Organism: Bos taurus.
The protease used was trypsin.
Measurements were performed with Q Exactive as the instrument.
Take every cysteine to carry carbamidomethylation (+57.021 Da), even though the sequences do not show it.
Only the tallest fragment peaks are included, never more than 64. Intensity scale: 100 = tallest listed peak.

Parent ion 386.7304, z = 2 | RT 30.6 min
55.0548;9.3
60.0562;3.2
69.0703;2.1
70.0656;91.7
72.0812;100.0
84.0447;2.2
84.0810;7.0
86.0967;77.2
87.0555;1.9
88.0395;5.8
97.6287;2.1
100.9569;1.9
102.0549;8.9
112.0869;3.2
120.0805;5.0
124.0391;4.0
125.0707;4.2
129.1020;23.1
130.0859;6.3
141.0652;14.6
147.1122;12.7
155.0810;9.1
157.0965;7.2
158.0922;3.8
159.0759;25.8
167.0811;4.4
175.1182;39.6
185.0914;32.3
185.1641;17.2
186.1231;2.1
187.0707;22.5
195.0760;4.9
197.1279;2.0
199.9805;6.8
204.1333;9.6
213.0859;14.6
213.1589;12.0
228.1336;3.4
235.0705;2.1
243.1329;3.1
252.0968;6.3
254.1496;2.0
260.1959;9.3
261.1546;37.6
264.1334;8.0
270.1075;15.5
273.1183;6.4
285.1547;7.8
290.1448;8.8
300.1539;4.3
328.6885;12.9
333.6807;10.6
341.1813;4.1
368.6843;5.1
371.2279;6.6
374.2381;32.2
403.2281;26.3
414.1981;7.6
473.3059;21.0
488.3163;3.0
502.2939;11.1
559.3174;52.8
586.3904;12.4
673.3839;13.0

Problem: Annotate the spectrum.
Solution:
147.1122 y1 +K
204.1333 y2 +G
261.1546 y3 +G
374.2381 y4 +I
473.3059 y5 +V
586.3904 y6 +I
187.0707 b2 +GE
300.1539 b3 +I
129.1020 y1-H2O
130.0859 y1-NH3
186.1231 y2-H2O
159.0759 a2
228.1336 internal IGG
72.0812 imm V
84.0447 imm E-H2O
84.0810 imm K-NH3
86.0967 imm L/I
102.0549 imm E

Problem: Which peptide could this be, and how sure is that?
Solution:
- GEIVIGGK | 0.99
Probable second peptide in the scan: DPGVLDR (2+, m/z 386.20): y1 175.1182, b2 213.0859, b3 270.1075, y2 290.1448, y3 403.2281, y4 502.2939, y5 559.3174